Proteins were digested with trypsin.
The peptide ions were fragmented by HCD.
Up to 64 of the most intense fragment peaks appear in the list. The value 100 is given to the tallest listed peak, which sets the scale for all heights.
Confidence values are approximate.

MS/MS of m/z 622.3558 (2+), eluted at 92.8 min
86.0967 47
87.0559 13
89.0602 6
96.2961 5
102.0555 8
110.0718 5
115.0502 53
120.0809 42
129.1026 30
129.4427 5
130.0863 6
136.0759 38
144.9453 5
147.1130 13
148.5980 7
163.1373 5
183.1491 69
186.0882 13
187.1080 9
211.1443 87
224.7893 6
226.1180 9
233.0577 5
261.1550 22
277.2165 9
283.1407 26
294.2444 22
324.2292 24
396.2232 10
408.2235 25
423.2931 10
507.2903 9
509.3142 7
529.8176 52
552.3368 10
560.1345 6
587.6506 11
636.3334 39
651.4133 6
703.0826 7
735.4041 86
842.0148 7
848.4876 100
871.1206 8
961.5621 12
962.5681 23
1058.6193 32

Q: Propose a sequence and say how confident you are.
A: (+43.01)-AAPLIVEVFNK (prob. 0.99)

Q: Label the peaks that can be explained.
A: y1 147.11 | y2 261.16 | y3 408.22 | y4 507.29 | y5 636.33 | y6 735.40 | y7 848.49 | y8 961.56 | y9 1058.62 | y9^2 529.82 | b1 115.05 | b2 186.09 | b3 283.14 | b4 396.22 | b5 509.31 | y1-H2O 129.10 | y1-NH3 130.09 | a1 87.06 | internal PL-CO 183.15 | internal PL 211.14 | internal PLI 324.23 | internal PLIV 423.29 | internal PLIVE 552.34 | imm(L/I) 86.10 | imm(E) 102.06 | imm(F) 120.08

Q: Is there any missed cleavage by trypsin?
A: The peptide contains none.

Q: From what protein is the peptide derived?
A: Zinc finger protein 592 (ZNF592, Q92610), residues 547 to 557.